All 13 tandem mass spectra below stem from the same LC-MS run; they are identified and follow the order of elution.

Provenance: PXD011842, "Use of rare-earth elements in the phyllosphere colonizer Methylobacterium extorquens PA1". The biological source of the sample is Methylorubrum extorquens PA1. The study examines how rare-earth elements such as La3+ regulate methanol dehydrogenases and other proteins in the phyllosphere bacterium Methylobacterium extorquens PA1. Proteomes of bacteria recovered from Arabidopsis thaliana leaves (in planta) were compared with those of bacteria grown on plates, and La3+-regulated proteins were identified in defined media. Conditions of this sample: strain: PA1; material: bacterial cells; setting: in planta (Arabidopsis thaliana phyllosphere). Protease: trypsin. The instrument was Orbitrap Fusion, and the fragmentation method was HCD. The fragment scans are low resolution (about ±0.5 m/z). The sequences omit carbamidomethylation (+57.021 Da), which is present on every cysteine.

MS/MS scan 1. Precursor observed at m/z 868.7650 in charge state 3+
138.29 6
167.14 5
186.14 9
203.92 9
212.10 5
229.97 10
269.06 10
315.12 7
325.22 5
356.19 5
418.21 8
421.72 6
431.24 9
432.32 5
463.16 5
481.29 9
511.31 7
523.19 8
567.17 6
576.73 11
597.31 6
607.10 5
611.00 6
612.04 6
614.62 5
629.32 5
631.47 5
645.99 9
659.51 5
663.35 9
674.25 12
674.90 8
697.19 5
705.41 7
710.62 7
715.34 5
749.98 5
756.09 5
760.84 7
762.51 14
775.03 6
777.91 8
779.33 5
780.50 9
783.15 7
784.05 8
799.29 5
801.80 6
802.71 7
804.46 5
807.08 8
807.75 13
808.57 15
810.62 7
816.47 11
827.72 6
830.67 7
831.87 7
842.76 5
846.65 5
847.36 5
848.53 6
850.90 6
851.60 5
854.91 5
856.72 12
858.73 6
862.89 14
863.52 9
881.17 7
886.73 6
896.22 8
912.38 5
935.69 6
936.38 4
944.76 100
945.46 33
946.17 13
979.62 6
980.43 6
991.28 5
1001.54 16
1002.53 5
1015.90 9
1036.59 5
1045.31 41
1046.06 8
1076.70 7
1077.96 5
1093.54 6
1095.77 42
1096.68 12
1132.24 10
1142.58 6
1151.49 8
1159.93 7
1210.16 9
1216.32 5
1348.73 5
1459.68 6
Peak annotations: 431.24 is y4, 1151.49 is y10, 576.73 is y10(2+), 674.25 is y12(2+), 944.76 is y17(2+), 1001.54 is y18(2+), 1045.31 is y19(2+), 1095.77 is y20(2+), 1210.16 is y22(2+), 186.14 is b2, 269.06 is b3-H2O, 862.89 is precursor-H2O(3+)
Suggested sequence: ANTQTSNPENEAPVHVQKLDAQGR
Confidence: firm, 99%
Could also be: none found
Chemical formula: C107H174N36O40; Share of listed intensity explained: 31%; Organism: Methylorubrum extorquens; Order not fixed by the main ion series: A1-N2, T3-Q4, P8-A12, P13-V14, H15-D20, A21-R24

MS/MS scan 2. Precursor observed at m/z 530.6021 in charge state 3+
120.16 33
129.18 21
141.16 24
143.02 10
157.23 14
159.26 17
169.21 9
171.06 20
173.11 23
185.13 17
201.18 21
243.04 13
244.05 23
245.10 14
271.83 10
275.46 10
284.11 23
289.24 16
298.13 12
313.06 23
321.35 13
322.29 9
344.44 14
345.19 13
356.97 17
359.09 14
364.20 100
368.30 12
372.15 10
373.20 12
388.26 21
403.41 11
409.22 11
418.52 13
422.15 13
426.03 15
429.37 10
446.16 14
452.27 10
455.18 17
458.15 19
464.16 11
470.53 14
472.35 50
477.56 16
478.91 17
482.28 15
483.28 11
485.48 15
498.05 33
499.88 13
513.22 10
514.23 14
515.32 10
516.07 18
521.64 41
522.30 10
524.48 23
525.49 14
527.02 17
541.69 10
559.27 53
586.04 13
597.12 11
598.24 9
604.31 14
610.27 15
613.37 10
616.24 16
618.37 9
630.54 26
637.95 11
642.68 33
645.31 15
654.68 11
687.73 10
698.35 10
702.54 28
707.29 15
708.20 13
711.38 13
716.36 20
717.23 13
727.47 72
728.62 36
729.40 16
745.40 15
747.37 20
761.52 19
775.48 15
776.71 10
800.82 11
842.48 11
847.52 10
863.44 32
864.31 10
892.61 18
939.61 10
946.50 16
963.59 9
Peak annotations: 472.35 is y4, 559.27 is y5, 727.47 is y7, 364.20 is y7(2+), 637.95 is y12(2+), 702.54 is y13(2+), 645.31 is b6, 716.36 is b7, 863.44 is b8, 613.37 is y6-NH3, 298.13 is b3-H2O, 120.16 is Imm-F, 728.62 is y7 isotope, 864.31 is b8 isotope
Suggested sequence: ADESNKAFPASPVTR
Confidence: firm, 99%
Could also be: none found
Chemical formula: C68H108N20O24; Share of listed intensity explained: 27%; Order not fixed by the main ion series: A1-D2, S4-K6, P9-A10, P12-R15

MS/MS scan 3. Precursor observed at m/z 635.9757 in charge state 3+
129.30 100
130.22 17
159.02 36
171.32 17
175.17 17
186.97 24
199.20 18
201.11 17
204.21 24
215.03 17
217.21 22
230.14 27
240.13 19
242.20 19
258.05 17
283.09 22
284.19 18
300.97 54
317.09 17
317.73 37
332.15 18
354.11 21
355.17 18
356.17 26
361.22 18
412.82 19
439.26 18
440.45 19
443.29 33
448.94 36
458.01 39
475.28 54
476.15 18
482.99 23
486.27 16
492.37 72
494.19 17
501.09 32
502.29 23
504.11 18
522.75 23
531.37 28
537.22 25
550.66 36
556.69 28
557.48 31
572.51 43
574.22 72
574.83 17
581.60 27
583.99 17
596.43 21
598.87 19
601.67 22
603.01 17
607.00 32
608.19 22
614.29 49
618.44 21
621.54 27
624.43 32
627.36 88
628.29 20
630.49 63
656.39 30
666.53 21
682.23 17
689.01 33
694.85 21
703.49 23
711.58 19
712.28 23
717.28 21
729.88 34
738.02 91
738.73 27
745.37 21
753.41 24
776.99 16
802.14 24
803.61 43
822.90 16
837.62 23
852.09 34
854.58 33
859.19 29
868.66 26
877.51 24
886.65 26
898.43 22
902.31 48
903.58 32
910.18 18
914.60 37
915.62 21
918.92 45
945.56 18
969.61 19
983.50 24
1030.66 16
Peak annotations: 175.17 is y1, 475.28 is y3, 574.22 is y4, 902.31 is y8, 572.51 is y10(2+), 738.02 is y13(2+), 492.37 is y13(3+), 803.61 is y14(2+), 186.97 is b2, 300.97 is b3, 574.83 is b11(2+), 159.02 is a2, 476.15 is y3 isotope
Suggested sequence: ADNMSEDLKSGALVYHR
Confidence: firm, 99%
Could also be: none found
Chemical formula: C80H128N24O28S; Share of listed intensity explained: 21%; Organism: Methylorubrum extorquens; Order not fixed by the main ion series: A1-D2, S5-D7, L8-K9, S10-G11, A12-L13, Y15-H16

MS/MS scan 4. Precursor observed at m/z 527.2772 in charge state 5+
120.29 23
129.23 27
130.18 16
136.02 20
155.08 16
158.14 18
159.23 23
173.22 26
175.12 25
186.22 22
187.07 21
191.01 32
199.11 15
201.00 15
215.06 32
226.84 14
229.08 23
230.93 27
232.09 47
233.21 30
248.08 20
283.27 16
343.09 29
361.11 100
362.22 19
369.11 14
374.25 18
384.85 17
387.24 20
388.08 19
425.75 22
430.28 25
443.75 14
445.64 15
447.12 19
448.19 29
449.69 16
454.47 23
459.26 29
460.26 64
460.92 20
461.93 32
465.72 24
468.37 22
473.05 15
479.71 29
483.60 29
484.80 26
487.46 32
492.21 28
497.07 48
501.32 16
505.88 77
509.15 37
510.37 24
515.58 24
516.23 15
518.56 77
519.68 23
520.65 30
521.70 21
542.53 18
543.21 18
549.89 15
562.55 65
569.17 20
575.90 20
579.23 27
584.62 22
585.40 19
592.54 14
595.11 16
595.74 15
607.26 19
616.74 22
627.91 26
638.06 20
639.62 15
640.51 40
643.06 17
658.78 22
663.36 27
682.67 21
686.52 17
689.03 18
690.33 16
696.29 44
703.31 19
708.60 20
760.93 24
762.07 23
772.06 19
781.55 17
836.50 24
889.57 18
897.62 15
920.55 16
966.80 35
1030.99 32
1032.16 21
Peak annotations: 175.12 is y1, 232.09 is y2, 361.11 is y3, 460.26 is y4, 505.88 is b9(2+), 562.55 is b10(2+), 760.93 is b13(2+), 966.80 is b17(2+), 1030.99 is b19(2+), 362.22 is y3 isotope
Suggested sequence: STHKPDACLILQRPQGEAGLVEGR
Confidence: firm, 99%
Could also be: none found
Chemical formula: C111H186N36O36S; Share of listed intensity explained: 19%; Order not fixed by the main ion series: S1-L9, L11-R13, P14-E17, A18-G19

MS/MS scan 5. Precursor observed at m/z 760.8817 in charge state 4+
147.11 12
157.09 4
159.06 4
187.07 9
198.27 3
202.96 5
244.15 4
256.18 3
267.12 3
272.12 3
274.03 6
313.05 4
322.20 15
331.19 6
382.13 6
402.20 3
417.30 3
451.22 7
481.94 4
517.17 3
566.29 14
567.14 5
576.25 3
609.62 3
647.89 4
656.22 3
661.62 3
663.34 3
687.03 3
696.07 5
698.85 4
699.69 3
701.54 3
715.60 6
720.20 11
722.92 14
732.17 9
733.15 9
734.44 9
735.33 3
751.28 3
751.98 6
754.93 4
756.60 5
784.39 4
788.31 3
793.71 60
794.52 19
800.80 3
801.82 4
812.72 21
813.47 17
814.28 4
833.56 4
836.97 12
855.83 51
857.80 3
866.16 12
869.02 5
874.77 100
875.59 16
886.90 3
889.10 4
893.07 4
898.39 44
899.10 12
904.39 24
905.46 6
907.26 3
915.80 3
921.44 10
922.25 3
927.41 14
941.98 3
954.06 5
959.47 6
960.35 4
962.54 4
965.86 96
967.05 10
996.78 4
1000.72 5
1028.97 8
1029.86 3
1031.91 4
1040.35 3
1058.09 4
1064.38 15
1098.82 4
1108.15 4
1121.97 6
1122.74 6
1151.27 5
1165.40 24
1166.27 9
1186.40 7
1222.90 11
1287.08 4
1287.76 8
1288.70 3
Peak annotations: 147.11 is y2, 996.78 is y20(2+), 322.20 is b3, 451.22 is b4, 566.29 is b5, 734.44 is b7, 833.56 is b8, 962.54 is b9, 722.92 is b20(3+), 812.72 is b23(3+), 855.83 is b24(3+), 874.77 is b25(3+), 927.41 is b27(3+), 965.86 is b28(3+), 244.15 is y3-H2O, 331.19 is y4-H2O, 402.20 is y5-H2O, 793.71 is y24(3+) or b22(3+), 898.39 is y18(2+) or b26(3+), 567.14 is b5 isotope, 735.33 is b7 isotope
Suggested sequence: ALHEDPAVESPVRPATRNPQLVGEGASDAG
Confidence: firm, 99%
Could also be: none found
Chemical formula: C128H206N40O46; Share of listed intensity explained: 50%; Organism: Methylorubrum extorquens; Order not fixed by the main ion series: A1-H3, P6-A7, P11-Q20, L21-G23, A26-S27, A29-G30

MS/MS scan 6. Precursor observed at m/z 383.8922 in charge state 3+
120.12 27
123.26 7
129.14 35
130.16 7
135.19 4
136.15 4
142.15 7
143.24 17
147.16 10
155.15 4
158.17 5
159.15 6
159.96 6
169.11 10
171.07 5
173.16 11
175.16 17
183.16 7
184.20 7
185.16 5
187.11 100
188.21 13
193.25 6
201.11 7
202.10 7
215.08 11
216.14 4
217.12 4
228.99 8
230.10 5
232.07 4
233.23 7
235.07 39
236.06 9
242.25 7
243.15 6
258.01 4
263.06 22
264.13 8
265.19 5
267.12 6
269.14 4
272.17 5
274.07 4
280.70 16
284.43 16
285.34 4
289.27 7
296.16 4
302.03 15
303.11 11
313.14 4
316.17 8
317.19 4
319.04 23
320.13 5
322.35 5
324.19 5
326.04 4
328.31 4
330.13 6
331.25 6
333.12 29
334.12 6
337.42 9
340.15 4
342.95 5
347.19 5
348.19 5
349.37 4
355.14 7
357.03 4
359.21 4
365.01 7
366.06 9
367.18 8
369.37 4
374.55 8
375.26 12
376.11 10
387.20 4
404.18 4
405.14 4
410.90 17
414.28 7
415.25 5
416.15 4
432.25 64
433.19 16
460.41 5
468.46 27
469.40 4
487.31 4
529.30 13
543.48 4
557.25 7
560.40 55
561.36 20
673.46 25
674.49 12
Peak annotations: 175.16 is y1, 232.07 is y2, 333.12 is y3, 432.25 is y4, 560.40 is y5, 280.70 is y5(2+), 673.46 is y6, 337.42 is y6(2+), 410.90 is y7(2+), 468.46 is y8(2+), 215.08 is b2, 330.13 is b3, 187.11 is a2, 120.12 is Imm-F, 433.19 is y4 isotope, 561.36 is y5 isotope, 674.49 is y6 isotope
Suggested sequence: TIDFLKVTGR
Confidence: firm, 99%
Could also be: none found
Chemical formula: C52H88N14O15; Share of listed intensity explained: 42%; Order not fixed by the main ion series: T1-I2

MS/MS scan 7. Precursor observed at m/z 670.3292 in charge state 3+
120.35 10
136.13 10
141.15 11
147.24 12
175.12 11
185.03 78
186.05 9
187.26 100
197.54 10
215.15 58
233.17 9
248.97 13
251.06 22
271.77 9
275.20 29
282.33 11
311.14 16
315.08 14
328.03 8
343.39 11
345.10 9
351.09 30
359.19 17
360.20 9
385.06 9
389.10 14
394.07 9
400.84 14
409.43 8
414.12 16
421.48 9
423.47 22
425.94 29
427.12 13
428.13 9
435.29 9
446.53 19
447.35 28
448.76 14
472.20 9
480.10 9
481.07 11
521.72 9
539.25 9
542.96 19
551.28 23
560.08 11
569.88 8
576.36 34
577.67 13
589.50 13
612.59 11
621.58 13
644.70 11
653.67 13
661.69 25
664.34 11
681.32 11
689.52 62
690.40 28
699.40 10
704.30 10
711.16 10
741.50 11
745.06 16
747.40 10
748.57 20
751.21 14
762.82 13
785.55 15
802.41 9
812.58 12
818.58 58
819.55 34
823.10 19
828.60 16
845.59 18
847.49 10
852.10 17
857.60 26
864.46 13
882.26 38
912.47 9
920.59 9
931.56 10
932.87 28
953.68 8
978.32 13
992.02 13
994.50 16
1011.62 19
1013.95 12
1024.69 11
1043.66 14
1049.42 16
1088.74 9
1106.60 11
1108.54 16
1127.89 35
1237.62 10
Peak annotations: 147.24 is y1, 275.20 is y3, 447.35 is y5, 576.36 is y6, 689.52 is y7, 818.58 is y8, 931.56 is y9, 215.15 is b2, 187.26 is a2, 136.13 is Imm-Y, 690.40 is y7 isotope, 819.55 is y8 isotope
Suggested sequence: TLPVNDYSSTIELEGDGAK
Confidence: firm, 99%
Could also be: none found
Chemical formula: C86H137N21O34; Share of listed intensity explained: 26%; Order not fixed by the main ion series: T1-L2, P3-T10, G15-D16, G17-A18

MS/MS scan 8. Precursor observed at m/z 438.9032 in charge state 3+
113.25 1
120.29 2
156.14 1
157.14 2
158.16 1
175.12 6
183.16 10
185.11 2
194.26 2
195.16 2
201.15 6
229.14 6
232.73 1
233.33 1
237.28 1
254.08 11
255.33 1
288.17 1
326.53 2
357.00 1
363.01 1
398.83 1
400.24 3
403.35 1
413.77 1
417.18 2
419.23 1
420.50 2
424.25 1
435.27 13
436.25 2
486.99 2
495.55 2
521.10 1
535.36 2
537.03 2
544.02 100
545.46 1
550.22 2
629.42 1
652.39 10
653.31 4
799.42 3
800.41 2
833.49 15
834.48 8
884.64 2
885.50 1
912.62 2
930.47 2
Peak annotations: 175.12 is y1, 435.27 is y3, 833.49 is y6, 495.55 is y7(2+), 544.02 is y8(2+), 229.14 is b2, 157.14 is y1-H2O, 201.15 is a2, 436.25 is y3 isotope, 834.48 is y6 isotope
Suggested sequence: IDPRPWDFIR
Confidence: firm, 99%
Could also be: none found
Chemical formula: C62H91N17O15; Share of listed intensity explained: 64%; Organism: Methylorubrum extorquens; Order not fixed by the main ion series: I1-D2, P5-D7, F8-I9

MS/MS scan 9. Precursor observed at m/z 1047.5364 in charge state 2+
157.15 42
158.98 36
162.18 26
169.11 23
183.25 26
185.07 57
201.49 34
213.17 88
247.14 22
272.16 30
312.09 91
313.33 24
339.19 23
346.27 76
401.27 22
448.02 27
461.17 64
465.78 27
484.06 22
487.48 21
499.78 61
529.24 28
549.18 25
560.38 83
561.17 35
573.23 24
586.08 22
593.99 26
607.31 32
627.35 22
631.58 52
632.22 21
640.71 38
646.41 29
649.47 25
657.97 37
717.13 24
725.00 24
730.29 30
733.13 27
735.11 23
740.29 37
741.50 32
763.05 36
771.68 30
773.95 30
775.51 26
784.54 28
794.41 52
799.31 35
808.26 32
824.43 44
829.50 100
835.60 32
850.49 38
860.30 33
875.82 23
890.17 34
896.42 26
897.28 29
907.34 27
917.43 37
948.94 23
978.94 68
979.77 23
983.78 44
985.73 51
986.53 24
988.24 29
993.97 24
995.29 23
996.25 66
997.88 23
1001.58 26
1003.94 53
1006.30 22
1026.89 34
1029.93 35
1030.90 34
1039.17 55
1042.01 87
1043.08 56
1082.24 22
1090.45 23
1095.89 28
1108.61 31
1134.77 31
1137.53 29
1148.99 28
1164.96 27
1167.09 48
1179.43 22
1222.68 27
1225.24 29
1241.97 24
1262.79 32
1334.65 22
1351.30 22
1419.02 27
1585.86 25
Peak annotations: 346.27 is y4, 461.17 is y5, 560.38 is y6, 631.58 is y7, 794.41 is y8, 907.34 is y9, 1108.61 is y11, 213.17 is b2, 312.09 is b3, 157.15 is y1-H2O, 627.35 is b6-NH3, 185.07 is a2
Suggested sequence: VIVFGQDNLSNIYAVDGGGR
Confidence: firm, 99%
Could also be: none found
Chemical formula: C92H144N26O30; Share of listed intensity explained: 19%; Order not fixed by the main ion series: V1-I2, F4-L9, S10-N11, G17-R20

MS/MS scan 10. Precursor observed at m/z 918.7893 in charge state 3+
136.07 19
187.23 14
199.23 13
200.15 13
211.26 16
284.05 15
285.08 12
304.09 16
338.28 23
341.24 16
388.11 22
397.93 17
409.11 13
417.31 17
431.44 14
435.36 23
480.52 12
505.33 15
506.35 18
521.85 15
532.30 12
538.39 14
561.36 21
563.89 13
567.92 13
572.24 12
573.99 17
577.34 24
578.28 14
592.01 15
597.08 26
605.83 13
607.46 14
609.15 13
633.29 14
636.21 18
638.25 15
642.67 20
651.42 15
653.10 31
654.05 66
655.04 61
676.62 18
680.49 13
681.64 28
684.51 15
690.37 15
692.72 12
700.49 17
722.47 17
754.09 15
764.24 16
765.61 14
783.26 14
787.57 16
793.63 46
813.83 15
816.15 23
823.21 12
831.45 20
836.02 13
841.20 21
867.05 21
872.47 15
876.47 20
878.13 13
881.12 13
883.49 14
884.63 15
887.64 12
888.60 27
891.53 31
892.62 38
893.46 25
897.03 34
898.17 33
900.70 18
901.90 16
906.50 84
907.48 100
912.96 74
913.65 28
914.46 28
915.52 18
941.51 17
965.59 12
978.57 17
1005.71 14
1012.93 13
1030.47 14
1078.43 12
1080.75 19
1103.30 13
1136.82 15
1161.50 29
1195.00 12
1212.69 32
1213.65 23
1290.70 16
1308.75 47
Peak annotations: 304.09 is y2, 435.36 is y3, 506.35 is y4, 577.34 is y5, 676.62 is y6, 891.53 is y8, 338.28 is b3, 538.39 is b5, 651.42 is b6, 722.47 is b7, 793.63 is b8, 906.50 is b9, 1005.71 is b10, 653.10 is b13(2+), 897.03 is b18(2+), 417.31 is y3-H2O, 1290.70 is b26(2+) or y12-NH3, 912.96 is precursor-H2O(3+)
Suggested sequence: AHEAEIAAIVGNEAAPTFANTVAAMER
Confidence: firm, 99%
Could also be: none found
Chemical formula: C118H188N34O40S; Share of listed intensity explained: 24%; Organism: Methylorubrum extorquens; Order not fixed by the main ion series: A1-E3, A4-E5, G11-E13, A14-F18, N20-T21, E26-R27

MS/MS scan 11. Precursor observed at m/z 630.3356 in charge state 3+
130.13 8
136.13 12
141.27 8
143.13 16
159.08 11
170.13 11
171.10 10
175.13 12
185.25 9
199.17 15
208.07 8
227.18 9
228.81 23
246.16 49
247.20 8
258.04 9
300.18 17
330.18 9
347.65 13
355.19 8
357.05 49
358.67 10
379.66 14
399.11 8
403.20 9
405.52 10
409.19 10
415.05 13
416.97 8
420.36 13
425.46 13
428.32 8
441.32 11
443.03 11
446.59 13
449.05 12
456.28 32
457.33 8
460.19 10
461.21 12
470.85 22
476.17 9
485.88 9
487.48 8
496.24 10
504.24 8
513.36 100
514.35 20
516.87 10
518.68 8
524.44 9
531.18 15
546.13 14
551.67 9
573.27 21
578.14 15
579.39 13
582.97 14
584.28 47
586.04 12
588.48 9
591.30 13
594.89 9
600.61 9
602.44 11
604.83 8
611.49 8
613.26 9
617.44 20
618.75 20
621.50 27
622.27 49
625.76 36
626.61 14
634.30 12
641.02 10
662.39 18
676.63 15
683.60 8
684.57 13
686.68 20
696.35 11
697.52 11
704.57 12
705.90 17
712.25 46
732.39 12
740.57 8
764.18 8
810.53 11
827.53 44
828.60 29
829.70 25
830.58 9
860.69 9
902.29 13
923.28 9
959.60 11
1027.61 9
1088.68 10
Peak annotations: 175.13 is y1, 246.16 is y2, 456.28 is y4, 513.36 is y5, 584.28 is y6, 712.25 is y7, 827.53 is y8, 470.85 is y9(2+), 1027.61 is y10, 357.05 is b3, 136.13 is Imm-Y, 159.08 is Imm-W, 457.33 is y4 isotope, 828.60 is y8 isotope
Suggested sequence: WGIIAYASSLDQAGPIAR
Confidence: firm, 99%
Could also be: none found
Chemical formula: C86H133N23O25; Share of listed intensity explained: 30%; Organism: Methylorubrum extorquens; Order not fixed by the main ion series: W1-I3, I4-S8, P15-I16

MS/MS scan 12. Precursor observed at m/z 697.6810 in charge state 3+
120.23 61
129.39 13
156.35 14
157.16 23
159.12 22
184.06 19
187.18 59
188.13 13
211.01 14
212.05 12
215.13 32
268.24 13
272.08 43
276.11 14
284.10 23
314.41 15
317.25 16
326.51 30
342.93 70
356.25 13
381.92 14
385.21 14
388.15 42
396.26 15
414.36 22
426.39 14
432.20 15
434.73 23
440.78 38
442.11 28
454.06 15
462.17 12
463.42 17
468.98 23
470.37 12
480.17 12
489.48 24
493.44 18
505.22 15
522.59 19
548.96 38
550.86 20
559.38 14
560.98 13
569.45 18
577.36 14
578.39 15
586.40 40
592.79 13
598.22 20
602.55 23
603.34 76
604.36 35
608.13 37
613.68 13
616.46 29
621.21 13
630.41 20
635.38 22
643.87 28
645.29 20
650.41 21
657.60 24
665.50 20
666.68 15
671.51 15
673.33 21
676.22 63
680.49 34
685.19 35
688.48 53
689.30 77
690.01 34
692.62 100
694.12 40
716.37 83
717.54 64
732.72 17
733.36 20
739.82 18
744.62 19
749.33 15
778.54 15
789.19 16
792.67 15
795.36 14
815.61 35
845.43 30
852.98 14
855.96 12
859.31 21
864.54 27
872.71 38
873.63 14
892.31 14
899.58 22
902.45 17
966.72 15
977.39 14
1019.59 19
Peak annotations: 317.25 is y3, 388.15 is y4, 603.34 is y6, 716.37 is y7, 815.61 is y8, 872.71 is y9, 1019.59 is y10, 689.30 is y13(2+), 215.13 is b2, 272.08 is b3, 442.11 is b5, 688.48 is b14(2+), 187.18 is a2, 120.23 is Imm-F, 159.12 is Imm-W, 604.36 is y6 isotope, 873.63 is y9 isotope
Suggested sequence: DVGAVTDGWNGFGVLNTAAAR
Confidence: firm, 99%
Could also be: none found
Chemical formula: C91H139N27O30; Share of listed intensity explained: 29%; Order not fixed by the main ion series: D1-V2, A4-V5, T6-G8, W9-G11, N16-T17, A19-R21

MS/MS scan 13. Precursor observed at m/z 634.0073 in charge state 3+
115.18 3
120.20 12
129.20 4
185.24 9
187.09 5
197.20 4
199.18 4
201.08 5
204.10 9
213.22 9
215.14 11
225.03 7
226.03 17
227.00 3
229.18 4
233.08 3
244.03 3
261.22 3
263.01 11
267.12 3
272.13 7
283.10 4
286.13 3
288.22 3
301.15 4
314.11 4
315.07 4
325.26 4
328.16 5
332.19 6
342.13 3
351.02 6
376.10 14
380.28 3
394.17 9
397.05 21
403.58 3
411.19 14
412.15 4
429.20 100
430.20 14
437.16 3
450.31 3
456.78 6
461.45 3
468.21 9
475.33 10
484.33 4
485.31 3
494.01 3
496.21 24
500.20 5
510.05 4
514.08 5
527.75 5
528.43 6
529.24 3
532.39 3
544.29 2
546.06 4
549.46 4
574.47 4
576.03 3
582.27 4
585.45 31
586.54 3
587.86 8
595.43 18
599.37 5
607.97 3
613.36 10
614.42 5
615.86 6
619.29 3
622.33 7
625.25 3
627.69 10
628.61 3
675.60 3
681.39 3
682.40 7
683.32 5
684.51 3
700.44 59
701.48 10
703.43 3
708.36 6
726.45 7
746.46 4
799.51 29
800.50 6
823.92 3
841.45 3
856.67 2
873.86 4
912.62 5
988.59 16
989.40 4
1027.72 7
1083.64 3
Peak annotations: 204.10 is y2, 332.19 is y3, 429.20 is y4, 528.43 is y5, 585.45 is y6, 700.44 is y7, 799.51 is y8, 912.62 is y9, 456.78 is y9(2+), 587.86 is y11(2+), 613.36 is b6, 726.45 is b7, 988.59 is b9, 129.20 is y1-H2O, 682.40 is y7-H2O, 496.21 is b5-H2O, 595.43 is b6-H2O, 1083.64 is b10-H2O, 215.14 is a2 or y4(2+), 120.20 is Imm-F, 430.20 is y4 isotope, 529.24 is y5 isotope, 586.54 is y6 isotope, 614.42 is b6 isotope, 701.48 is y7 isotope, 800.50 is y8 isotope, 989.40 is b9 isotope
Suggested sequence: ELGDVVLFDIVDGVPQGK
Confidence: firm, 99%
Could also be: none found
Chemical formula: C86H138N20O28; Share of listed intensity explained: 53%; Organism: Methylorubrum extorquens; Order not fixed by the main ion series: E1-V6, F8-D9, G17-K18